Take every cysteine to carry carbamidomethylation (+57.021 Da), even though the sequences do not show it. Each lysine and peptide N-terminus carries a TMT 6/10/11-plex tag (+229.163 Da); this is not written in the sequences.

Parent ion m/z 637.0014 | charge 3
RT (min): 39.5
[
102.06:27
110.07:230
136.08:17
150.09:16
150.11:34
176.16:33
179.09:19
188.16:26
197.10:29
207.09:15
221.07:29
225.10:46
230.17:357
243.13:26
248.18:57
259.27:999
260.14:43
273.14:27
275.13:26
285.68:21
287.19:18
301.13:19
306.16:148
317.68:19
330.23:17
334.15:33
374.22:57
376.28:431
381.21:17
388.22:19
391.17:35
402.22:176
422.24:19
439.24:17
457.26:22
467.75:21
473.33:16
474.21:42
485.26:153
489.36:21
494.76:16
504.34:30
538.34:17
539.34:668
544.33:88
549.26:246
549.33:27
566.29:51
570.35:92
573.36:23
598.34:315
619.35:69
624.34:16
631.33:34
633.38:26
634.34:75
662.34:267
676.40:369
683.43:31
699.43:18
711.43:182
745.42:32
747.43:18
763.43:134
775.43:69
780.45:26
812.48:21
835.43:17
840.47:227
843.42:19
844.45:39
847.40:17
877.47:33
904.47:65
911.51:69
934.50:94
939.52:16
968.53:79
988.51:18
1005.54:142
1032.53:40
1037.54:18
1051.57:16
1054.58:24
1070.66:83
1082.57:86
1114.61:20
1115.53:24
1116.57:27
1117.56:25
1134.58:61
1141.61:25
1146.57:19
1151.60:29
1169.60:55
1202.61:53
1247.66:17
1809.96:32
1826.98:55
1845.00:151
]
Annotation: 102.06 = immonium E | 110.07 = immonium H | 136.08 = immonium Y | 197.10 = internal SH-28 | 207.09 = internal SH-18 | 225.10 = internal SH | 230.17 = whole tag | 243.13 = internal IE | 273.14 = internal HY-28 | 287.19 = b1 | 301.13 = internal HY | 374.22 = a2 | 376.28 = y1 | 402.22 = b2 | 439.24 = y5^2 | 467.75 = y6^2 | 485.26 = b3-64 | 494.76 = y7-17^2 | 539.34 = y2 | 549.26 = b3 | 598.34 = b4-64 | 624.34 = y9^2 | 631.33 = parent-17^3 | 634.34 = a4 | 662.34 = b4 | 676.40 = y3 | 711.43 = b5-64 | 745.42 = y4-18 | 747.43 = a5 | 763.43 = y4 | 775.43 = b5 | 840.47 = b6-64 | 877.47 = y5 | 904.47 = b6 | 911.51 = b7-64 | 934.50 = y6 | 968.53 = b8-64 | 988.51 = y7-17 | 1005.54 = y7 | 1032.53 = b8 | 1082.57 = b9-64 | 1116.57 = y8-18 | 1117.56 = y8-17 | 1134.58 = y8 | 1146.57 = b9 | 1169.60 = b10-64 | 1247.66 = y9
Proposed peptide: GDM(+15.99)IIEAGNSHYK
Match confidence: 0.99
Alternatives: none found
PTMs: oxidation on M3
Monoisotopic mass: 1907.9817 Da
Precursor error: +0.4 ppm
Stretches of unproven order: none

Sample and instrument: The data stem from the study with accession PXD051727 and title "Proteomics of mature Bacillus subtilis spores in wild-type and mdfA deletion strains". Sample: Bacillus subtilis PY79. The peptides come from proteins digested with trypsin. MS instrument: Orbitrap Fusion.